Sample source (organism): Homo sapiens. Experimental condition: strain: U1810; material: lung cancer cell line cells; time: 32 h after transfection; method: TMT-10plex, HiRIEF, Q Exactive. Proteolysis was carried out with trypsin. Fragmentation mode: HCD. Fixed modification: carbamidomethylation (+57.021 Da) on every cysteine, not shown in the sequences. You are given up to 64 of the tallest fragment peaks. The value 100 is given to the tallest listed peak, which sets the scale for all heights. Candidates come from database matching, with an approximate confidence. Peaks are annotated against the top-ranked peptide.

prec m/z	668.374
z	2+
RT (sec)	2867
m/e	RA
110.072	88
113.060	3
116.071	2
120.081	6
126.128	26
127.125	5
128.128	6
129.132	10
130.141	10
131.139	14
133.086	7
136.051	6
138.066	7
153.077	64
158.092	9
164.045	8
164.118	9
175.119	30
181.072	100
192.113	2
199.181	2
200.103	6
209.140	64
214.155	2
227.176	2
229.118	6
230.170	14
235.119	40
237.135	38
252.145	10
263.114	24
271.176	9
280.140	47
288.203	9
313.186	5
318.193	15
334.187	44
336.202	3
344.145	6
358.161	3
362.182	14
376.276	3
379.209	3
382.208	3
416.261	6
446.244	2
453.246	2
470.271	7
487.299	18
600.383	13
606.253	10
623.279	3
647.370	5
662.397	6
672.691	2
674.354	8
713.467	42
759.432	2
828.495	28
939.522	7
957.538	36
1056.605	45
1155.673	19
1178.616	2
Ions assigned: 110.072 [imm. H]; 153.077 [a1]; 158.092 [y1-NH3]; 175.119 [y1]; 181.072 [b1]; 199.181 [int(LI-CO)]; 200.103 [int(AQ)]; 227.176 [int(LI)]; 229.118 [int(VE)]; 252.145 [a2]; 271.176 [y2-NH3]; 280.140 [b2]; 288.203 [y2]; 313.186 [int(IAQ)]; 344.145 [int(VED)]; 358.161 [int(EDL)]; 379.209 [b3]; 416.261 [y3]; 470.271 [y4-NH3]; 487.299 [y4]; 600.383 [y5]; 623.279 [b5]; 713.467 [y6]; 828.495 [y7]; 939.522 [y8-H2O]; 957.538 [y8]; 1056.605 [y9]; 1155.673 [y10]
Match: (+43.01)-HVVEDLIAQIR, probability 0.99
PTMs: carbamylation on the N-terminus
Elemental formula: C58H98N18O18
Theoretical neutral mass: 1334.7306 Da
Explained intensity: 59%
Bond coverage: 10 of 10
Protein: Neprilysin (MME, P08473)
Neutral mass: 1334.733 Da
Order taken from the database: none